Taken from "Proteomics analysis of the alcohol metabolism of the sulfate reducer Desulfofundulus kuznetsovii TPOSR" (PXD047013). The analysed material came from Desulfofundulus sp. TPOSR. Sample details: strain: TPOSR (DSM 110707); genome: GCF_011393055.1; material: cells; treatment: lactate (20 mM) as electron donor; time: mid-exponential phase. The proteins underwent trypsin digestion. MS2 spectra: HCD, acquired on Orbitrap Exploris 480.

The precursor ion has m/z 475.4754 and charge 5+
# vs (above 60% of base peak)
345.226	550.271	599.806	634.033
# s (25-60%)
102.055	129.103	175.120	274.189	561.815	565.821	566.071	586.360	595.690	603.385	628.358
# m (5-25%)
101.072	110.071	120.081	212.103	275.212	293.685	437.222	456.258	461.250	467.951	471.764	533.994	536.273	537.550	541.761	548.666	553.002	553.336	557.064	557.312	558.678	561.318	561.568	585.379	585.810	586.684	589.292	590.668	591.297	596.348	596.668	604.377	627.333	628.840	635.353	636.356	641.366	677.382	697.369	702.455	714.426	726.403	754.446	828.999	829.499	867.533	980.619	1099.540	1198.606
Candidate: LLRLEEILHQRVVGQDEAVR
Confidence: almost certain, 99%
Could also be: -
Modified residues: none; Formula: C103H177N33O31; Monoisotopic mass: 2372.3288 Da; Matched intensity: 38%; Bonds covered: 13 of 19; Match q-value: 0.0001; Source protein: ATP-dependent Clp protease ATP-binding subunit ClpC (SAMN02745219_02750, A0A1M6JZ95); Position in protein: 504-523
Labelled peaks:
101.072	immonium Q
102.055	immonium E
110.071	immonium H
175.120	y1
274.189	y2
345.226	y3
437.222	y8²⁺
456.258	y4-H2O
467.951	b11³⁺
533.994	b13³⁺
553.002	b14³⁺
553.336	b14³⁺+i
589.292	y5
595.690	b15³⁺
628.840	y11²⁺
634.033	b16³⁺
697.369	y12²⁺
754.446	b6
828.999	b14²⁺
829.499	b14²⁺+i
867.533	b7
980.619	b8